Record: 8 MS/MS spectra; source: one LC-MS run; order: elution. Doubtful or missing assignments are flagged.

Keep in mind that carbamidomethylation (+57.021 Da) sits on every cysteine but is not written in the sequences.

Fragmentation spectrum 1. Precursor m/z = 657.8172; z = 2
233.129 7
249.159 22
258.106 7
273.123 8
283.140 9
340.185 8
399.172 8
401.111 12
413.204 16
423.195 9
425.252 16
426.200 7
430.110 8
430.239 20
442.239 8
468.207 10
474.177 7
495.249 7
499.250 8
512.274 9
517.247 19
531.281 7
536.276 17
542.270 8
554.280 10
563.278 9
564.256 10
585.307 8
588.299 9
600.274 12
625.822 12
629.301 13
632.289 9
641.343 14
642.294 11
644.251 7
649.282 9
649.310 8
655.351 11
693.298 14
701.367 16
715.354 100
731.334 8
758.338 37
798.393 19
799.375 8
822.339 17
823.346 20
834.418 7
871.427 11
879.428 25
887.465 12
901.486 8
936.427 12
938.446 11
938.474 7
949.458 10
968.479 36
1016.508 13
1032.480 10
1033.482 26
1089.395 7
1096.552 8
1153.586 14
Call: PGAGGLM[+15.9949]PGMPGTR
Confidence: very low
Other possibilities: n/a
Peak annotations:
y7: 715.354
y4: 430.239
y8-CH4SO: 798.393
b7-CH4SO: 536.276
b7: 600.274
y10: 1032.480
b4: 283.140
y12-CH4SO: 1096.552
precursor-NH3++: 649.310

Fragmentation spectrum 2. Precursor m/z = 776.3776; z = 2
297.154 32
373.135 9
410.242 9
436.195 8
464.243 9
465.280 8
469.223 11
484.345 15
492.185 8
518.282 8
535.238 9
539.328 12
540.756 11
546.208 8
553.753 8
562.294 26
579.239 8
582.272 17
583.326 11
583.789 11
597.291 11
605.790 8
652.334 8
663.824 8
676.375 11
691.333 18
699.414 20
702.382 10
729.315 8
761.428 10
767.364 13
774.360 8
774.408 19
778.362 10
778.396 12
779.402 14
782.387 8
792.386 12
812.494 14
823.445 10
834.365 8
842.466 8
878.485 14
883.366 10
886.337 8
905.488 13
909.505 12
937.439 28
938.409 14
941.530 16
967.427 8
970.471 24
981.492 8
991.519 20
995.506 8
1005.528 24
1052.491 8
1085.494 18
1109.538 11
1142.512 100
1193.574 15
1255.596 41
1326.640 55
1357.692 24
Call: [+26.0157]-AQALGDTSSLEFMR
Confidence: low
Other possibilities: n/a
Peak annotations:
y10: 1142.512
y12: 1326.640
y11: 1255.596
b3: 297.154
b10: 970.471
y9: 1085.494
y4: 582.272
precursor-H2O++: 767.364
b4: 410.242
y3-NH3: 436.195
y12++: 663.824
y6: 782.387

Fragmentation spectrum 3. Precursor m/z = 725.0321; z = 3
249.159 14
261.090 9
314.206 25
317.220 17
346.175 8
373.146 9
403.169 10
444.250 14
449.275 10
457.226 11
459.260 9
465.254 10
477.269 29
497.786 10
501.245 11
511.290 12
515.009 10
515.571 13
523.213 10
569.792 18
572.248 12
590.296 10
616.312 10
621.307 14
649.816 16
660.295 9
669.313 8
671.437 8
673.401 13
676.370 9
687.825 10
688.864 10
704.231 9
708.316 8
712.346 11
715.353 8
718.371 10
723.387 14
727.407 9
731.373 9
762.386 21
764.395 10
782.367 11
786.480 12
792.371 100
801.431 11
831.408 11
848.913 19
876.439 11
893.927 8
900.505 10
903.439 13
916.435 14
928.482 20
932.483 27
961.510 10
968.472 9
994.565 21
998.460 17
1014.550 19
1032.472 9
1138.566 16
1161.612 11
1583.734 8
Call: SILYIPGMGPLN[+0.9840]NEDVTNPK
Confidence: high
Other possibilities: n/a
Molecular formula: C96H153N23O32S
Calculated mass: 2172.0773 Da
Share of listed intensity explained: 31%
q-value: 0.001
Peak annotations:
y15++: 792.371
b4: 477.269
b9: 932.483
b3: 314.206
y16++: 848.913
y12++: 649.816
y11++: 621.307
y8: 916.435
a4: 449.275
y4: 459.260
y15: 1583.734

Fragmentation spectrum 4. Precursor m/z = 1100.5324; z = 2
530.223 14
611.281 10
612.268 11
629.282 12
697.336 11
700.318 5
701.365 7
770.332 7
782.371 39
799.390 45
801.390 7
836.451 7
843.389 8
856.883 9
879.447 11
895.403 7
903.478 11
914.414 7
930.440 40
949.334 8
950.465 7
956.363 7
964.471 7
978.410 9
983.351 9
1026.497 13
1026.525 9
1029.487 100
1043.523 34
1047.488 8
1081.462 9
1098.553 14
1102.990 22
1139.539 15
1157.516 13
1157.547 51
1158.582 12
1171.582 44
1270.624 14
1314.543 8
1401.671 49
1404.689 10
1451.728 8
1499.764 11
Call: ENISNAAVMIQPSLTTYSFN
Confidence: high
Other possibilities: n/a
Molecular formula: C96H150N24O33S
Calculated mass: 2199.0518 Da
Share of listed intensity explained: 68%
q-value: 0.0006
Peak annotations:
y9: 1029.487
y10: 1157.547
y12: 1401.671
b8: 799.390
b11: 1171.582
b9: 930.440
b8-NH3: 782.371
b10: 1043.523
y10-H2O: 1139.539
y4: 530.223
y11: 1270.624
b10-NH3: 1026.497
b6: 629.282
b6-NH3: 612.268
b6-H2O: 611.281
b14-NH3: 1451.728
y8-H2O: 914.414
b7: 700.318

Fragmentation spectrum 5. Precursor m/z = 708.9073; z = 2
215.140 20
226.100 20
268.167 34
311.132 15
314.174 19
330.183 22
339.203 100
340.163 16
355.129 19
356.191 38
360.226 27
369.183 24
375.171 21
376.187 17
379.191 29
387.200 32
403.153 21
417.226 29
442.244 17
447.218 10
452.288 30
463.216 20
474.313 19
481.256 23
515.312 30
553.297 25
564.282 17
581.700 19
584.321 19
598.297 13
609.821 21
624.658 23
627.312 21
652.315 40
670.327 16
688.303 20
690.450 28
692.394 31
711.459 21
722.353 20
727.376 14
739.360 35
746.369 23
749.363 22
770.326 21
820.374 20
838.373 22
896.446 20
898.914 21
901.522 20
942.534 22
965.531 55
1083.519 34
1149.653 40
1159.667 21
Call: [+26.0157]-LQAILLADSFATK
Confidence: low
Other possibilities: n/a
Peak annotations:
b3: 339.203
y9: 965.531
y11: 1149.653
y7: 739.360
b2: 268.167
b4: 452.288
y5: 553.297

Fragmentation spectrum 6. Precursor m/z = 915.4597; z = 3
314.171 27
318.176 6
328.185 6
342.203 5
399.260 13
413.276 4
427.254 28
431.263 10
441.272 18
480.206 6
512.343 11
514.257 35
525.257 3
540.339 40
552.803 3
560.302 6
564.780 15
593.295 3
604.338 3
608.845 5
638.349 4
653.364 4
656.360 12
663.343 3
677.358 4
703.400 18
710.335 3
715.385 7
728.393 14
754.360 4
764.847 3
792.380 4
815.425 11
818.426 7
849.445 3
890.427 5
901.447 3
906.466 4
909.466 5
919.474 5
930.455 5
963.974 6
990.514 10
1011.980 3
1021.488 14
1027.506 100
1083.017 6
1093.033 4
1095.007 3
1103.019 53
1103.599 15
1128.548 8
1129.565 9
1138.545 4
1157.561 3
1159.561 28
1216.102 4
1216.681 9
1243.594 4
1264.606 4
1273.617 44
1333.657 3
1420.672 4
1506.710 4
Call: no peptide assigned

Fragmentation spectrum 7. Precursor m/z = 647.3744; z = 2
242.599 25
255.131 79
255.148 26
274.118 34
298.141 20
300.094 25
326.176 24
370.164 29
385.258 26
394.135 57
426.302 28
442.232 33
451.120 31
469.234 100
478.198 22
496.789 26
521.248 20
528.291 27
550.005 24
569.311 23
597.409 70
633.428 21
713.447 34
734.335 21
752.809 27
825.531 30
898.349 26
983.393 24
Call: [+26.0157]-LDDVIDLVIPR
Confidence: high
Other possibilities: n/a
Calculated mass: 1292.7340 Da
Share of listed intensity explained: 41%
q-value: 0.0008
Peak annotations:
b4: 469.234
b2: 255.131
y5: 597.409
y7: 825.531
b3: 370.164
y3: 385.258
y2-NH3: 255.148
y10-NH3++: 569.311

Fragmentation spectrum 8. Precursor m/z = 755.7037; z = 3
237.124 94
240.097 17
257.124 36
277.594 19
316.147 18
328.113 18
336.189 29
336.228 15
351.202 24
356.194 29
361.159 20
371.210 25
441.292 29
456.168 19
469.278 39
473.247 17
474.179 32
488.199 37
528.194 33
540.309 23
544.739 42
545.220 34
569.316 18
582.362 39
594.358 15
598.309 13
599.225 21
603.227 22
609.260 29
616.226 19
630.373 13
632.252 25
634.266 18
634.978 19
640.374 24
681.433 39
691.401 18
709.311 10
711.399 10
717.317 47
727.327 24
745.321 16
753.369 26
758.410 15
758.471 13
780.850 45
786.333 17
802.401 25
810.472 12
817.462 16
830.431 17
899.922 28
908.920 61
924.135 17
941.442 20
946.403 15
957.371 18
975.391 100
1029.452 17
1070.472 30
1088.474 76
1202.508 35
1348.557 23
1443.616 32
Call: QSEEASIDDLMELVQQIVAF
Confidence: high
Other possibilities: n/a
Molecular formula: C98H157N23O36S
Calculated mass: 2264.0882 Da
Share of listed intensity explained: 36%
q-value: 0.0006
Peak annotations:
b9: 975.391
y2: 237.124
b10: 1088.474
LVQQ internal: 469.278
b5: 545.220
b5-NH3: 528.194
b4: 474.179
b10-H2O: 1070.472
y3: 336.189
VQQ internal: 356.194
b6: 632.252
b7-H2O: 727.327
b12: 1348.557
b4-H2O: 456.168
b3-NH3: 328.113
b9-H2O: 957.371

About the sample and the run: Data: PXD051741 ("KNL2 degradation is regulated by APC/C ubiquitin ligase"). The sample is from Arabidopsis thaliana. The protease used was trypsin. Acquisition was done on maXis.